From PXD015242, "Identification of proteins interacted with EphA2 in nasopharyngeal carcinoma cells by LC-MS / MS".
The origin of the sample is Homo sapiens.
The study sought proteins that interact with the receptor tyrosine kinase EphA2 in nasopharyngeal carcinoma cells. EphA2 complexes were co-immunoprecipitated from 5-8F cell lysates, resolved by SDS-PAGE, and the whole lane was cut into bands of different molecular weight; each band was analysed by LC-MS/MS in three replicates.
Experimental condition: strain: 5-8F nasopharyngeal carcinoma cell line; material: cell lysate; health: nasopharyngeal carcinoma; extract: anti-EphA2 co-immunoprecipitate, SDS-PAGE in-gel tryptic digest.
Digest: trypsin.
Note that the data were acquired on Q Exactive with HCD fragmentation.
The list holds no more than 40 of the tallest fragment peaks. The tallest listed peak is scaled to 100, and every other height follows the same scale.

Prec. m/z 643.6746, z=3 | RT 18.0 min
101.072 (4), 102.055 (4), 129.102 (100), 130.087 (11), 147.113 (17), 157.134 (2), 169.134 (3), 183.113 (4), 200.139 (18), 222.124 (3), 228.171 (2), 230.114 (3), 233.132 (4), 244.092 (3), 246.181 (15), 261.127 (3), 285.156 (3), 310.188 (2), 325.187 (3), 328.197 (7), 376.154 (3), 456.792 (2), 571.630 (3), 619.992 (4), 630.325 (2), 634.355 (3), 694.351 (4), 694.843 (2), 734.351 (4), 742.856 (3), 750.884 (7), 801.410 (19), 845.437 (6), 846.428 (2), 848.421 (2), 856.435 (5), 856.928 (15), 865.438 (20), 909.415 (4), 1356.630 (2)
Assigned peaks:
147.113 y1
246.181 y2
694.351 y12++
750.884 y13++
801.410 y14++
865.438 y15++
619.992 y16+++
200.139 b2
328.197 b3
129.102 y1-H2O
130.087 y1-NH3
228.171 y2-H2O
856.435 y15-H2O++
856.928 y15-NH3++
183.113 b2-NH3
310.188 b3-H2O
230.114 internal QT
244.092 internal EN
101.072 imm(Q)
102.055 imm(E)
Hits:
  AKQTLENERGELANEVK (confidence 90%)
Calculated mass: 1927.9963 Da
Explained intensity: 81%
From protein: Myosin-9 (MYH9, P35579)
Protein's organism: Homo sapiens
Neutral mass: 1928.002 Da